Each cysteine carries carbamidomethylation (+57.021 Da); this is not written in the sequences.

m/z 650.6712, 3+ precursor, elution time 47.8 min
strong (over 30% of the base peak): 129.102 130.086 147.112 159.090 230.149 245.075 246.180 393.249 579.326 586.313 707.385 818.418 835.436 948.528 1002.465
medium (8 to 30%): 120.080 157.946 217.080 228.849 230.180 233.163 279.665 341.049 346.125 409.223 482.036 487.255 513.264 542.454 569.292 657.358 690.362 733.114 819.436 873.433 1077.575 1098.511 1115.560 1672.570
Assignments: 147.112 is y_1, 246.180 is y_2, 393.249 is y_3, 579.326 is y_4, 707.385 is y_5, 835.436 is y_6, 948.528 is y_7, 1077.575 is y_8, 230.149 is b_2, 487.255 is b_4, 586.313 is b_5, 657.358 is b_6, 873.433 is b_8, 1002.465 is b_9, 1115.560 is b_10, 129.102 is y_1-18, 130.086 is y_1-17, 690.362 is y_5-17, 818.418 is y_6-17, 569.292 is b_5-17, 1098.511 is b_10-17, 217.080 is internal TD, 245.075 is internal DE, 346.125 is internal TDE, 120.080 is Imm-F, 159.090 is Imm-W
Candidate peptides:
  TKEQVATDELQQWFVK (99%)
Modified residues: none | Calculated mass: 1948.9894 Da | Error: +1.2 ppm | Matched intensity: 82% | Bond coverage: 12 of 15

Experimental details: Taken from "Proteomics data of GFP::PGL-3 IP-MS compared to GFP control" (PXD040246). The sample was prepared from Caenorhabditis elegans. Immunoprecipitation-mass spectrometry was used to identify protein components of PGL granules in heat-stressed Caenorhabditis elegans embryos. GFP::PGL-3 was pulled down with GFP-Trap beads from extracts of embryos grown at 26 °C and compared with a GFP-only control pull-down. Digestion of the proteins employed trypsin. Recorded with HCD fragmentation (instrument: Orbitrap Exploris 480).